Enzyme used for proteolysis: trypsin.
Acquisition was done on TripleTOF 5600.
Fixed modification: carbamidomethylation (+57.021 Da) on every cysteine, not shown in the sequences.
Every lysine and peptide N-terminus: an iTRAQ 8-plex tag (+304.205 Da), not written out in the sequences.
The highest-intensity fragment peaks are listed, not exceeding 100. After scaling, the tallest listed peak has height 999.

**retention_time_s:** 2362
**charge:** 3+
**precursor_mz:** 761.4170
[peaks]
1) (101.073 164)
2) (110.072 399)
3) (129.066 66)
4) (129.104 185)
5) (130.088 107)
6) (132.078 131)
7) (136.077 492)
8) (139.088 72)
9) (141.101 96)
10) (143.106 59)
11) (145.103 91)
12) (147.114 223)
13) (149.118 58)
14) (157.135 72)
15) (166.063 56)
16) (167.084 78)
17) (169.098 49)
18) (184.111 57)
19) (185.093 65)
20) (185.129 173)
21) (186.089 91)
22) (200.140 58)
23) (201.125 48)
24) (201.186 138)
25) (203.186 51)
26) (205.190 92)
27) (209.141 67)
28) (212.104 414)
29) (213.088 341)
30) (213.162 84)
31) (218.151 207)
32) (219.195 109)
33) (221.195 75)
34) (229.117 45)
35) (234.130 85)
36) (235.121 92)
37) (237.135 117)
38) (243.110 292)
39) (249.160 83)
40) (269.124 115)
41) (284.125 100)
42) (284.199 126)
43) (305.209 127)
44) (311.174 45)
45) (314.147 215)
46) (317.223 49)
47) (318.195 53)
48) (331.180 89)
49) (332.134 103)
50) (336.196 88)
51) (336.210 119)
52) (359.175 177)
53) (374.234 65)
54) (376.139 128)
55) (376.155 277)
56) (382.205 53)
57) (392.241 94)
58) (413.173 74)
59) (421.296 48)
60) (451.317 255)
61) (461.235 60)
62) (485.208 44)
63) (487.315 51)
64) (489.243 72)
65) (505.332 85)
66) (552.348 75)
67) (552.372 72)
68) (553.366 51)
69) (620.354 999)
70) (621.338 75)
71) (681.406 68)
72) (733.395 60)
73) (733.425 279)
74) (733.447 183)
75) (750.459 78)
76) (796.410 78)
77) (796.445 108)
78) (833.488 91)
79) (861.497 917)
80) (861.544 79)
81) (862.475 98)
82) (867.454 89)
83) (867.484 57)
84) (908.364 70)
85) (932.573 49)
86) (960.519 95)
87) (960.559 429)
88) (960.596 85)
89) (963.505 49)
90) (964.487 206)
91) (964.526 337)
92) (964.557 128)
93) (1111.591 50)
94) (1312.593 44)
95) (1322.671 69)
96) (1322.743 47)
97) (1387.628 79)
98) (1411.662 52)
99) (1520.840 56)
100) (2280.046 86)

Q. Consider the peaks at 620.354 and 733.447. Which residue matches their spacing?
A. It works out to 113.093, which fits leucine or isoleucine (L/I) (residue mass 113.084).

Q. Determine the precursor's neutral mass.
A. Using (m/z − 1.00728) × 3, the mass is 2281.229 Da.

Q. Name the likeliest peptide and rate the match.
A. SLDIQVPNFPADETK 99%

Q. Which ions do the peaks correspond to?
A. 620.354 b3; 861.497 b5; 960.559 b6; 964.526 y6; 451.317 y1; 733.447 b4; 796.445 y4; 284.125 PAD internal; 392.241 b1; 505.332 b2; 552.372 y2; 1322.671 y9; 681.406 y3; 867.484 y5; 487.315 b2-H2O; 1111.591 y7; 932.573 a6; 311.174 VPN internal

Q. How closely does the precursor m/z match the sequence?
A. The calculated m/z comes out at 761.4211, for an error of -5.4 ppm.

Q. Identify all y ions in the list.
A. y1, y2, y3, y4, y5, y6, y7 and y9.